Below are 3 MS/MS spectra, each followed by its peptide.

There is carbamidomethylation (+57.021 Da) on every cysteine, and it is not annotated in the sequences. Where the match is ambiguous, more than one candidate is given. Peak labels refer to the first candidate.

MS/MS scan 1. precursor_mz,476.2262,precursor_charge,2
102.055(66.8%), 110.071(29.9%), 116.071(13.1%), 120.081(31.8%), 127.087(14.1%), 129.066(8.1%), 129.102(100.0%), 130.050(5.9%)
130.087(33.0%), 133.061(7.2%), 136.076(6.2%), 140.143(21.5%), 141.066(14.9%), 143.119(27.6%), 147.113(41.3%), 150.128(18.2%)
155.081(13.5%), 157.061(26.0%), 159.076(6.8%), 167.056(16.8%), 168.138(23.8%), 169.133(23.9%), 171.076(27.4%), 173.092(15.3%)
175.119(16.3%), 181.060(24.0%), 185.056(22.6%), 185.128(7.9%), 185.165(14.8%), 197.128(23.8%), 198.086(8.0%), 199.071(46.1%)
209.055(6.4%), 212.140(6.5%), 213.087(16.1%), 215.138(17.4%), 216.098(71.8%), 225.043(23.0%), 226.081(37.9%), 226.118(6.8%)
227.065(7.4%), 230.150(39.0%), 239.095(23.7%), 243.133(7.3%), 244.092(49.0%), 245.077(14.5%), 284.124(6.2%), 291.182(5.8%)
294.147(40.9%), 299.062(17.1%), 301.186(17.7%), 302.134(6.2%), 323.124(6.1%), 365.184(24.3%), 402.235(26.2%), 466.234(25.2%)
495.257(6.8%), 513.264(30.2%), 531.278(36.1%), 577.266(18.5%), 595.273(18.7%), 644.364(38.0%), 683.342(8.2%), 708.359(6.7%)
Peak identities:
102.055	imm E
129.102	y1-H2O
130.087	y1-NH3
147.113	y1
216.098	a2
226.081	b2-H2O
227.065	b2-NH3
230.150	y2-CH4SO
244.092	b2
284.124	int ETA-H2O
294.147	y2
301.186	y3-CH4SO
302.134	int ETA
365.184	y3
402.235	y4-CH4SO
466.234	y4
531.278	y5-CH4SO
577.266	y5-H2O
595.273	y5
644.364	y6-CH4SO
708.359	y6
First choice: NEIETAM(+15.99)K (confidence 99%)

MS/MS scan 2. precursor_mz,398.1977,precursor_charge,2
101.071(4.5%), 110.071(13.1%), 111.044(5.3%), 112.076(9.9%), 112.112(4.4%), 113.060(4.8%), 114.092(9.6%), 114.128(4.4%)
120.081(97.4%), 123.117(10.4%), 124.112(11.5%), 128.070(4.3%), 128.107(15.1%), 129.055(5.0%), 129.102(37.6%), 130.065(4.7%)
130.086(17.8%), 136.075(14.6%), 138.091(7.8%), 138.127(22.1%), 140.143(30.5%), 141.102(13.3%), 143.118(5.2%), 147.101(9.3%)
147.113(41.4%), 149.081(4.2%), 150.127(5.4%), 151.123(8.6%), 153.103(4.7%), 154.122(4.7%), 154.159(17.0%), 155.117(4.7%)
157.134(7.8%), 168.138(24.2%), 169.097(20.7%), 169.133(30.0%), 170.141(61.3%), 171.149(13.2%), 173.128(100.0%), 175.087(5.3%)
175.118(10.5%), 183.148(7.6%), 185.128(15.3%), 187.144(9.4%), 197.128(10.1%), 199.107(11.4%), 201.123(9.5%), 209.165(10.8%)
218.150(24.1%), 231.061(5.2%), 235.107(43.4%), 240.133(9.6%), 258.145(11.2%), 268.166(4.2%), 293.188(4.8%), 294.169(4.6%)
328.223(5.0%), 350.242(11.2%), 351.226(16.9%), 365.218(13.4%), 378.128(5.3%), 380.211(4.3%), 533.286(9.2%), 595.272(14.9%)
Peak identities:
120.081	imm F
129.102	y1-H2O
130.086	y1-NH3
147.113	y1
173.128	a2
201.123	b2
218.150	y2
365.218	y3
378.128	int DDF
595.272	y5
First choice: SLDDFAK (confidence 90%)

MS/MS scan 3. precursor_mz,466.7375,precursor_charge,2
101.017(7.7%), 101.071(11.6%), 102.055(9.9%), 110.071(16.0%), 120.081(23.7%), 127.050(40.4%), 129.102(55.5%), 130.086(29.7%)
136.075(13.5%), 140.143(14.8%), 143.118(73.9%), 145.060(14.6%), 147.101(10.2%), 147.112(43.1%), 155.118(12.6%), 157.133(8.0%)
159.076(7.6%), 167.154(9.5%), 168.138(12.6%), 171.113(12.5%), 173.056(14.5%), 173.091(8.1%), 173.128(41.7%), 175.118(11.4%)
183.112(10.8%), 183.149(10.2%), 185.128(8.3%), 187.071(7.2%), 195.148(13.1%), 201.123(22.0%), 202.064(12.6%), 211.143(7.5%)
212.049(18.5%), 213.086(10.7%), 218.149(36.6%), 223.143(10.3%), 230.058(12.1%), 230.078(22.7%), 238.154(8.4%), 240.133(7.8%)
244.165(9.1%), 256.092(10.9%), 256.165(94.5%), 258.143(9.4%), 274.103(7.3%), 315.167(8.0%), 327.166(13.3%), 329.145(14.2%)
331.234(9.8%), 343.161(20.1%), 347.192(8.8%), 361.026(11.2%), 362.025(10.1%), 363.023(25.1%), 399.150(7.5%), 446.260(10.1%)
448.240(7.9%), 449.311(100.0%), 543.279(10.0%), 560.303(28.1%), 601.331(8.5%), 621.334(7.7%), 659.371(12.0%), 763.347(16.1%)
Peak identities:
129.102	y1-H2O
130.086	y1-NH3
145.060	a2
147.112	y1
173.056	b2
201.123	y2-NH3
218.149	y2
256.092	b3-H2O
274.103	b3
315.167	int TVN
329.145	int VND
331.234	y3
343.161	int NDI
446.260	y4
543.279	y5-NH3
560.303	y5
659.371	y6
First choice: GDTVNDIAK (confidence 99%)

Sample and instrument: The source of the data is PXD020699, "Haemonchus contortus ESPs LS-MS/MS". Species sampled: Haemonchus contortus. ESPs incubated with goat TGF-β1, co-IP with anti-TGF-β1 or control IgG on Protein A/G agarose; FASP trypsin digestion, C18 desalting; Easy nLC C18 60 min gradient, Q Exactive positive mode, top-20 HCD DDA. Peptides were produced with trypsin as the protease. Recorded with HCD fragmentation (instrument: Q Exactive).